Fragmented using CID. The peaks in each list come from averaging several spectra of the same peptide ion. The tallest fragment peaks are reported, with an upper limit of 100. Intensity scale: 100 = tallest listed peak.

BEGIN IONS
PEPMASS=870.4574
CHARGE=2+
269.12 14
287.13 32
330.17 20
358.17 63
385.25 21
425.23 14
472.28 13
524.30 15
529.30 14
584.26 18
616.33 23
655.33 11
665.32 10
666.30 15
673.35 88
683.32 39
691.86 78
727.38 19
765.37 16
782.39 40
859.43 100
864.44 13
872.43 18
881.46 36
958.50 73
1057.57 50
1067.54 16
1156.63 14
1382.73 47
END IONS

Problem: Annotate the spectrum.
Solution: 385.25 [y3], 472.28 [y4], 529.30 [y5], 616.33 [y6], 673.35 [y7], 859.43 [y8], 958.50 [y9], 1057.57 [y10], 1156.63 [y11], 1382.73 [y13], 691.86 [y13++], 727.38 [y14++], 287.13 [b3], 358.17 [b4], 584.26 [b6], 683.32 [b7], 782.39 [b8], 881.46 [b9], 1067.54 [b10], 269.12 [b3-H2O], 665.32 [b7-H2O], 666.30 [b7-NH3], 765.37 [b8-NH3], 864.44 [b9-NH3], 330.17 [a4], 655.33 [a7], 425.23 [internal PEVV], 524.30 [internal PEVVV]

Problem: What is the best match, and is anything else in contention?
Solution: {"ATNAPEVVVWGSGSPLR": 0.99}

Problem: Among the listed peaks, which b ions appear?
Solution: b3, b4, b6, b7, b8, b9 and b10.

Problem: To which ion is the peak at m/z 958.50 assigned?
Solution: The annotation at m/z 958.50 is y9, which stands for the last 9 residues (VWGSGSPLR), charge 1+.

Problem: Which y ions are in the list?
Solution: y3, y4, y5, y6, y7, y8, y9, y10, y11, y13 and y14.

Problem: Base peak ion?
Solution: Peak at m/z 859.43, assigned y8: the last 8 residues (WGSGSPLR), charge 1+.